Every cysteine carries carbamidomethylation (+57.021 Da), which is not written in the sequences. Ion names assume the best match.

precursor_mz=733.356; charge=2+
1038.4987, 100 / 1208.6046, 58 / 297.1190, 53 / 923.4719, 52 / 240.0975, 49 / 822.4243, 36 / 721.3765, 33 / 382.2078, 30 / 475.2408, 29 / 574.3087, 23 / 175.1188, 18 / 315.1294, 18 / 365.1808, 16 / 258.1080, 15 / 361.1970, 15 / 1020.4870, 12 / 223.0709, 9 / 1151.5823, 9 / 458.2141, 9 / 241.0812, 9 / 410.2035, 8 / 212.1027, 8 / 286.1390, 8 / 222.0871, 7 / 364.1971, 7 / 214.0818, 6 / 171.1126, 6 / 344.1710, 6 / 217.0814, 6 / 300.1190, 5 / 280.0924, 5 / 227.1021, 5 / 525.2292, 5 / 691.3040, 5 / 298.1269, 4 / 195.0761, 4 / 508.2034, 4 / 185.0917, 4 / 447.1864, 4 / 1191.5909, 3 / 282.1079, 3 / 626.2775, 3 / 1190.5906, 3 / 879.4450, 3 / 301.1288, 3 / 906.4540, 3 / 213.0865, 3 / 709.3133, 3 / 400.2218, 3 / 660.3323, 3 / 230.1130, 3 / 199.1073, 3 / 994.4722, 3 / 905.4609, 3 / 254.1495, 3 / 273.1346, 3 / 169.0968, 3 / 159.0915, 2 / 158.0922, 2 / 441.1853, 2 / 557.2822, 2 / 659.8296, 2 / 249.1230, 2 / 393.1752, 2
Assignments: {"1038.50": "y8", "1208.60": "y10", "297.12": "b3-H2O", "923.47": "y7", "240.10": "b2-H2O", "822.42": "y6", "721.38": "y5", "475.24": "y3", "574.31": "y4", "175.12": "y1", "315.13": "b3", "258.11": "b2", "361.20": "y2", "1020.49": "y8-H2O", "1151.58": "y9", "458.21": "y3-NH3", "241.08": "b2-NH3", "410.20": "b4-H2O", "286.14": "int(GID)", "171.11": "int(GI)", "344.17": "y2-NH3", "217.08": "int(DT)", "525.23": "b5-H2O", "1191.59": "y10-H2O isotope", "626.28": "b6-H2O", "1190.59": "y10-H2O", "301.13": "int(NW)", "906.45": "y7-NH3", "660.33": "y11-H2O^2 isotope", "230.11": "a2", "905.46": "y7-H2O", "273.13": "int(NW-CO)", "159.09": "imm W", "158.09": "y1-NH3", "557.28": "y4-NH3", "659.83": "y11-H2O^2", "249.12": "int(TF)"}
Putative peptide: EQGIDTTFVNWR - very high, 99%
Modified residues: none
Elemental formula: C65H96N18O21
Cleavages seen: 10 of 11
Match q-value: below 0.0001
Protein: Bordetella uptake gene family protein (SPO0186, Q5LWY4)
Position in protein: 245-256
Precursor neutral mass: 1464.697 Da

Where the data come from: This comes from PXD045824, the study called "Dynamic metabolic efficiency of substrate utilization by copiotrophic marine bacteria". Species listed for the study: Alteromonas macleodii and Ruegeria pomeroyi DSS-3. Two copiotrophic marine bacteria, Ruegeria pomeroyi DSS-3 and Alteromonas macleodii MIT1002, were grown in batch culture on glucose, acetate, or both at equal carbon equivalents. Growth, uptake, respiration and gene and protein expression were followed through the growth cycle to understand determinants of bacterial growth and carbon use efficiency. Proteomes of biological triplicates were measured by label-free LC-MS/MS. Sample conditions: strain: DSS-3; material: cells; medium: glucose + acetate. The proteins underwent trypsin digestion. MS instrument: Orbitrap Fusion.